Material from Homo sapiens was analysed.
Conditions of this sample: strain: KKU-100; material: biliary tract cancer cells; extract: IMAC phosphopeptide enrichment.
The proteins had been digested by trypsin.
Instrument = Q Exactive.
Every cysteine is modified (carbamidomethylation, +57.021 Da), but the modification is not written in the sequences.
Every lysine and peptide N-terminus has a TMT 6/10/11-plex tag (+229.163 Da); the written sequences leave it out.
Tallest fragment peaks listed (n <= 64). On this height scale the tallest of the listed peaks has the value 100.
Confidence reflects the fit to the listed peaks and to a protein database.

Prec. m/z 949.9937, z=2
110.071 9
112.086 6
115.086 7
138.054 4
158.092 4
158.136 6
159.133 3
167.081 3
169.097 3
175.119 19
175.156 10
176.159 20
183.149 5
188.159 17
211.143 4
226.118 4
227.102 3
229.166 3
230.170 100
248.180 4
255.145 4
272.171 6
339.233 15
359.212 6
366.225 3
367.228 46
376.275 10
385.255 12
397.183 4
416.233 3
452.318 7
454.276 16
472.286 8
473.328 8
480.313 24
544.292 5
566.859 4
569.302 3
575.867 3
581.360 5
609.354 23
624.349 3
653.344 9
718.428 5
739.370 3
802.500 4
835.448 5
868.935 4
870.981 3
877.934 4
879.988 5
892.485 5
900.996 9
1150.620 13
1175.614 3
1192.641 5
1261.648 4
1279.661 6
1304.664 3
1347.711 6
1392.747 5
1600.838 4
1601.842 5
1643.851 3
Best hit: HIEPELAGRDS(ph)PIR
Conf.: very likely, 90%
Theoretical neutral mass: 1897.9614 Da
Precursor error: +6.0 ppm
Matched intensity: 56%
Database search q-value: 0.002
Precursor neutral mass: 1897.973 Da
Order not shown by the fragments: P4-E5, L6-D10, P12-I13
Fragment annotation:
175.12	y1
385.26	y3
367.23	b1
480.31	b2
609.35	b3
835.45	b5
1347.71	b10
158.09	y1-NH3
454.28	y4-H3PO4
569.30	y5-H3PO4
1192.64	y11-H3PO4
339.23	a1
452.32	a2
581.36	a3
901.00	precursor-H3PO4^2
624.35	int(PELAGR)
110.07	Imm-H
112.09	Imm-R-NH3
230.17	whole tag